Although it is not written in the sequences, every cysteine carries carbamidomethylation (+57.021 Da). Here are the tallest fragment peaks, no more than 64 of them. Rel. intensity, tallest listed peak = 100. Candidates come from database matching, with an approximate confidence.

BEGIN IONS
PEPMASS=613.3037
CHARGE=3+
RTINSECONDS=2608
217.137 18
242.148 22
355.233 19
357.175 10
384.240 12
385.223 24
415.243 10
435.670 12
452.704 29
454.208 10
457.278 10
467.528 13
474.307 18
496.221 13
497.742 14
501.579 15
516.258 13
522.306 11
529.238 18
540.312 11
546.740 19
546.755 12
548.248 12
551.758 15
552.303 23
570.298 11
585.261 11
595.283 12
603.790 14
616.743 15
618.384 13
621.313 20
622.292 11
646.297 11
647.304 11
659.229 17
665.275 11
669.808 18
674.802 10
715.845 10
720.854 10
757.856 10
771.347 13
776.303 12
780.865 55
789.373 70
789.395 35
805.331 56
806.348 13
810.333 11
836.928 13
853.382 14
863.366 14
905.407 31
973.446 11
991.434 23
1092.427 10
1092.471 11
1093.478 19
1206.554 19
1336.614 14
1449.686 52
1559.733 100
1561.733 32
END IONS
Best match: FLQLMLTSVCEMTHK, 0.99
PTMs: only the fixed ones
Formula: C80H132N20O23S3
Calculated monoisotopic mass: 1836.8936 Da
Bonds covered: 9 of 14
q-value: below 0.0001
Precursor neutral mass: 1836.889 Da
Order not shown by the fragments: F1-L2, M5-L6, C10-E11, T13-K15
Peak annotations: y13-18 (1559.73) | y13^2 (789.37) | y6 (805.33) | y13-17^2 (780.87) | y12 (1449.69) | y7^2 (452.70) | y3 (385.22) | y8 (991.43) | LQ internal (242.15) | y9^2 (546.74) | LQL internal (355.23) | y11 (1336.61) | y4 (516.26) | y14-18^2 (836.93) | y8^2 (496.22) | y9 (1092.47)

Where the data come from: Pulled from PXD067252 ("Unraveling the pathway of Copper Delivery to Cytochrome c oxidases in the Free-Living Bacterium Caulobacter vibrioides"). The analysed material came from Caulobacter vibrioides NA1000. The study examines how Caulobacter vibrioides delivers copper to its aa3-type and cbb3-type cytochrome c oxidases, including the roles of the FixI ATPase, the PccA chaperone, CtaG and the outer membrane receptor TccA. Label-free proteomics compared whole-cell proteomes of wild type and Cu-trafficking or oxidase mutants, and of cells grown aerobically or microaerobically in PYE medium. Recorded for this sample: strain: NA1000; material: whole cells. enzyme=trypsin. Mass spectrometer: timsTOF Pro.